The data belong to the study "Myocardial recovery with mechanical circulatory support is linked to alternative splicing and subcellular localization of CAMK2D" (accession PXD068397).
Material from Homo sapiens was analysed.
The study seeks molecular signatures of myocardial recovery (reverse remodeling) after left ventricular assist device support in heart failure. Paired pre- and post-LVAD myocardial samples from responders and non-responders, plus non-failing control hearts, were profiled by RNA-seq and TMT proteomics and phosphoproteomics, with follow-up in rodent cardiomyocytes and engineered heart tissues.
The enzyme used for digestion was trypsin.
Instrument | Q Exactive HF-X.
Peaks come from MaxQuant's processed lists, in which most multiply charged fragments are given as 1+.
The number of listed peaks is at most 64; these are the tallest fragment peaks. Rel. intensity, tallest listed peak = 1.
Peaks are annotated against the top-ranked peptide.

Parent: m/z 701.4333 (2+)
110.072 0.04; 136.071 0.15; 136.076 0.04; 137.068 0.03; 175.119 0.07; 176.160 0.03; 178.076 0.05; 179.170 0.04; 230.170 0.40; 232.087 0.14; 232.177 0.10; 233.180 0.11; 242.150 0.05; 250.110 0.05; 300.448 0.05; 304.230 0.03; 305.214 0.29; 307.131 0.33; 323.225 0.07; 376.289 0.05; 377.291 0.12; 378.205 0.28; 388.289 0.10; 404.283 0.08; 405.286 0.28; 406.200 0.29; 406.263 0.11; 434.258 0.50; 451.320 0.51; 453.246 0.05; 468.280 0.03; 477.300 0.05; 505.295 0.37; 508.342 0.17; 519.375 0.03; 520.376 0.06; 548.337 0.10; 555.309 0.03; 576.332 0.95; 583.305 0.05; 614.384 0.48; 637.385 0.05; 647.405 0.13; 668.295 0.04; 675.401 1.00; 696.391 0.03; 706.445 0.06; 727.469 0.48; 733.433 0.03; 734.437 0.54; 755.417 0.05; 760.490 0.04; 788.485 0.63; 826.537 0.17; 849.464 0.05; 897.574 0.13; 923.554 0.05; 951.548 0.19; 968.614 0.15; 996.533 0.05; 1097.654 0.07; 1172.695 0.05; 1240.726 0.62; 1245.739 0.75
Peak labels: 451.320 -> y1 | 614.384 -> y2 | 727.469 -> y3 | 826.537 -> y4 | 897.574 -> y5 | 968.614 -> y6 | 434.258 -> b1 | 505.295 -> b2 | 576.332 -> b3 | 675.401 -> b4 | 788.485 -> b5 | 951.548 -> b6 | 406.263 -> a1 | 477.300 -> a2 | 548.337 -> a3 | 647.405 -> a4 | 760.490 -> a5 | 923.554 -> a6 | 242.150 -> internal-AAV | 136.076 -> Y immonium | 305.214 -> whole tag
Candidate: (tmtpro)-EAAVLYK(tmtpro) (99%)
Explained intensity: 53%
Bond coverage: 6 of 6
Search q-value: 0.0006
Species: Homo sapiens
Observed mass: 1400.852 Da
Residues whose order the peaks leave open: none